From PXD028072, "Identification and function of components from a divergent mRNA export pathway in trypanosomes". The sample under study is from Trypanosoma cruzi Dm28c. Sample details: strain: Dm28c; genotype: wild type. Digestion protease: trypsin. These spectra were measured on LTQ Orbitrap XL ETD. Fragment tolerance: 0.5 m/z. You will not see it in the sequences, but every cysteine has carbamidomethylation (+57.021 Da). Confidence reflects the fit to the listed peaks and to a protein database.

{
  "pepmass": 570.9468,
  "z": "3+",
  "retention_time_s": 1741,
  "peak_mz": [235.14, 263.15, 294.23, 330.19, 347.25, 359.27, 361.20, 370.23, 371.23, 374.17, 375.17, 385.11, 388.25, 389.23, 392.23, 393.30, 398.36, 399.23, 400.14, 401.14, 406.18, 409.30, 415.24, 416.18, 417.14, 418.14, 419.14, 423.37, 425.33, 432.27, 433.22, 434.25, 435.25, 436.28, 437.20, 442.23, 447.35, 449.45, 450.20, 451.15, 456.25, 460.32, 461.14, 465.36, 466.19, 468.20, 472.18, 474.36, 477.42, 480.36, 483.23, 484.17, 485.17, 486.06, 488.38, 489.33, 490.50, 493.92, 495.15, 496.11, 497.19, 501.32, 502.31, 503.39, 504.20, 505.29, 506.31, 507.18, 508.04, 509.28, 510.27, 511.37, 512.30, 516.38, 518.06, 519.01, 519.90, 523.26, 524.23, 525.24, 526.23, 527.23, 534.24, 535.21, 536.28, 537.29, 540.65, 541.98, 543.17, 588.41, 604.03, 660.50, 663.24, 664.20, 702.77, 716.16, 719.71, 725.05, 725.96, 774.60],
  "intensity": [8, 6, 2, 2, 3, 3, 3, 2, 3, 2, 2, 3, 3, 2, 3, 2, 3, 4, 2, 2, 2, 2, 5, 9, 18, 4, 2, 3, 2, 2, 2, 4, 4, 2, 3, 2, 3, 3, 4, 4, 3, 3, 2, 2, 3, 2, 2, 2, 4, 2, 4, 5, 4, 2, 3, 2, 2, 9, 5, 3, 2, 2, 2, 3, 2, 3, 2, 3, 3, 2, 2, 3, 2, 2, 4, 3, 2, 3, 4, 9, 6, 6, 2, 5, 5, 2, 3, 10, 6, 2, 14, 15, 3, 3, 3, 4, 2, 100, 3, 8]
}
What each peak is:
604.03	y10²⁺
660.50	y11²⁺
725.05	y12²⁺
774.60	y13²⁺
263.15	b2
392.23	b3
505.29	b4
235.14	a2
Proposed sequence: YVELTASTEEERQR (very strong, 99%)
PTMs: none; Monoisotopic mass: 1709.8220 Da; Precursor error: -2.0 ppm; Backbone bonds with an ion: 4 of 13; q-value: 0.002; Observed mass: 1709.819 Da; Order taken from the database: T5-R14